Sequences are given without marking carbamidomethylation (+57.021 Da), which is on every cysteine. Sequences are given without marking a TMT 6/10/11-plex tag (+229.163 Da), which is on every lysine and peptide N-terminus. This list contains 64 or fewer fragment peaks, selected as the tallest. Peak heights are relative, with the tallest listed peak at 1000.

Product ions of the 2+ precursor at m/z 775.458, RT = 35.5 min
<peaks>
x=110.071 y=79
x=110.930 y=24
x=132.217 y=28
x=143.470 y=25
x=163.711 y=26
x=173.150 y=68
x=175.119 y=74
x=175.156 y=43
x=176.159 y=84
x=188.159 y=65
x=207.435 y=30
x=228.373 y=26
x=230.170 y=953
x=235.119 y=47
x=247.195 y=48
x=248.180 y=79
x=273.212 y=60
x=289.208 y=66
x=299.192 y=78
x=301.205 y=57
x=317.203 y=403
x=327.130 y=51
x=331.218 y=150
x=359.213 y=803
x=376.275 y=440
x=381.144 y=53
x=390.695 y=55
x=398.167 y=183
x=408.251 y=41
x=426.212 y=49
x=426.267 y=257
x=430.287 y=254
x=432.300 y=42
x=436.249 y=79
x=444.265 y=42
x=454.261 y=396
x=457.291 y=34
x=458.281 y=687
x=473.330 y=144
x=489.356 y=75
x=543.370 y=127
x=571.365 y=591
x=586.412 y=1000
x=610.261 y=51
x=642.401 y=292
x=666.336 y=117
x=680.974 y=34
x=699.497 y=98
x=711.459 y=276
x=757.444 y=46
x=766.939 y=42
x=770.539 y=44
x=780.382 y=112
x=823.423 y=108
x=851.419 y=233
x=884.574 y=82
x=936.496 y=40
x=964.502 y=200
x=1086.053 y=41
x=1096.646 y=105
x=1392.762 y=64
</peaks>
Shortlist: {"SHPDNAIPIK": "99%"}
Modified residues: only the fixed ones
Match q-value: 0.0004
Order not shown by the fragments: P3-D4
Matched peaks:
- y3, 586.412
- whole tag, 230.170
- y1, 376.275
- b1, 317.203
- b2, 454.261
- a2, 426.267
- b6, 851.419
- b7, 964.502
- internal PDNA, 398.167
- b4, 666.336
- b5, 780.382
- a6, 823.423
- y8, 1096.646
- y4, 699.497
- y6, 884.574
- imm(H), 110.071
- b2-H2O, 436.249
- y2, 489.356
- a1, 289.208
- b5++, 390.695
- internal PDN, 327.130
- b6++, 426.212
- y5, 770.539
- p-NH3++, 766.939

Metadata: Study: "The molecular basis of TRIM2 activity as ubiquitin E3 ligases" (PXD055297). The study covers Homo sapiens and Mus musculus. The sample: method: TMT isobaric labelling, high pH reversed-phase fractionation, nanoLC-MS/MS DDA; fraction: fraction 11. The protease used was trypsin. Fragmented using HCD.